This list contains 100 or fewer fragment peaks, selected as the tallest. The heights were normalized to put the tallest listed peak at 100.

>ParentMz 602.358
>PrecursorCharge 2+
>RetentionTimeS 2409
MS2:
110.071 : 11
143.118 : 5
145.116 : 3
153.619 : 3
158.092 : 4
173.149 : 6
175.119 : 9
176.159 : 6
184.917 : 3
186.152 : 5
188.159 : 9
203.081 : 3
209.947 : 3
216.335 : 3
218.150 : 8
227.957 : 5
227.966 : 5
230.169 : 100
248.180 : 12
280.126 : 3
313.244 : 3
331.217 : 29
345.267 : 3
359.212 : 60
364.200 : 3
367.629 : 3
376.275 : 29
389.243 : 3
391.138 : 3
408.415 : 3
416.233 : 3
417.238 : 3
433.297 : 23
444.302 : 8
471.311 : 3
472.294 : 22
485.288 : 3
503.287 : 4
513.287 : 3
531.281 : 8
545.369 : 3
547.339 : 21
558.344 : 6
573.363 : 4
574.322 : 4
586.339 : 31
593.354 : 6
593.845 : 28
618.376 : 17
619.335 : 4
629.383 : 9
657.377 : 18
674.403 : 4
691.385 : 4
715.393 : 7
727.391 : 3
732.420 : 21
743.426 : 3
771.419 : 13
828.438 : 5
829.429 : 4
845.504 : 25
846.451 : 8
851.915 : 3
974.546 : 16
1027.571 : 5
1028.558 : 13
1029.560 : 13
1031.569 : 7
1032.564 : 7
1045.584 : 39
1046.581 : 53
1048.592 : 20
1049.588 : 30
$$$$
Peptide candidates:
* [TMT6plex]-ELNANGK[TMT6plex], 99%
Chemical formula: C46[13C]8H92N12[15N]2O16
Bond coverage: 6 of 6
Source protein: Caspase-1 (Dcp-1, O02002)
Position in protein: 259-265
Taxon: Drosophila melanogaster
Neutral mass: 1202.701 Da
Peak identities:
y(1) 376.275
y(2) 433.297
y(3) 547.339
y(4) 618.376
y(5) 732.420
y(6) 845.504
b(1) 359.212
b(2) 472.294
b(3) 586.339
b(4) 657.377
b(5) 771.419
b(6) 828.438
y(5)-NH3 715.393
a(1) 331.217
a(2) 444.302
a(3) 558.344
a(4) 629.383
a(5) 743.426
parent-H2O^2 593.354
parent-NH3^2 593.845
cleaved tag 230.169

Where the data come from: The sample under study is from Drosophila melanogaster. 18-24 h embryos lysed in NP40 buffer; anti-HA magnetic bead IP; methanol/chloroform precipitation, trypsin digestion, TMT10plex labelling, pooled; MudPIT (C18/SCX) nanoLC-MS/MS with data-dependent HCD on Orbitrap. Recorded for this sample: material: embryos; time: 18-24 h after egg laying; extract: anti-HA immunoprecipitation; mixed conditions: BRWD3-HA IP and Oregon-R control IP, 3 replicates each. Digested with trypsin. The peptide ions were fragmented by HCD; the mass spectrometer was Orbitrap Fusion.